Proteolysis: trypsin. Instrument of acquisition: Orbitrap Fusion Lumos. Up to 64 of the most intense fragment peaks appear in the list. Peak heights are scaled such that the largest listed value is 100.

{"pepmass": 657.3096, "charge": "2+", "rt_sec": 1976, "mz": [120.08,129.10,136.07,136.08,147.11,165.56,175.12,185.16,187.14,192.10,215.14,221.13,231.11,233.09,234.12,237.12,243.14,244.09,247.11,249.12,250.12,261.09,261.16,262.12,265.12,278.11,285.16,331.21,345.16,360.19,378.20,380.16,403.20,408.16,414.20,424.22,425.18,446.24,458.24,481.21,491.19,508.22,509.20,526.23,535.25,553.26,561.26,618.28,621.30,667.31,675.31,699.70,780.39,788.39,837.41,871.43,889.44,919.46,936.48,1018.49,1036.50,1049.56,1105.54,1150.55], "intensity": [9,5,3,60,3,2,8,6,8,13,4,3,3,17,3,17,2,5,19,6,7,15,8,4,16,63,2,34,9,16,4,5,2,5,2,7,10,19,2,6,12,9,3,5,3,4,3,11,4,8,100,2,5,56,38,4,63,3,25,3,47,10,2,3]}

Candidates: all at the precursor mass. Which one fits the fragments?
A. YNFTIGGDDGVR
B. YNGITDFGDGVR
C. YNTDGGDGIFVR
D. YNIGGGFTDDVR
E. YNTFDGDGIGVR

A. A count of matched b and y ions gives 13 for A, 6 for B, 4 for C, 4 for D and 7 for E.

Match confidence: 99%
Interpreted peaks: 120.08 imm(F); 136.08 imm(Y); 175.12 y(1); 187.14 TI-CO internal; 215.14 TI internal; 221.13 FT-CO internal; 231.11 FT-H2O internal; 234.12 NF-CO internal; 249.12 FT internal; 250.12 a(2); 261.09 b(2)-NH3; 262.12 NF internal; 278.11 b(2); 331.21 y(3); 408.16 b(3)-NH3; 425.18 b(3); 446.24 y(4); 508.22 b(4)-H2O; 509.20 b(4)-NH3; 526.23 b(4); 561.26 y(5); 618.28 y(6); 621.30 b(5)-H2O; 675.31 y(7); 788.39 y(8); 871.43 y(9)-H2O; 889.44 y(9); 1018.49 y(10)-H2O; 1036.50 y(10); 1150.55 y(11)
Probably co-isolated: YTIVGLNEYNK (2+, m/z 657.34): 147.11 y(1); 261.16 y(2); 265.12 b(2); 378.20 b(3); 424.22 y(3); 553.26 y(4); 667.31 y(5); 780.39 y(6); 837.41 y(7); 936.48 y(8); 1049.56 y(9)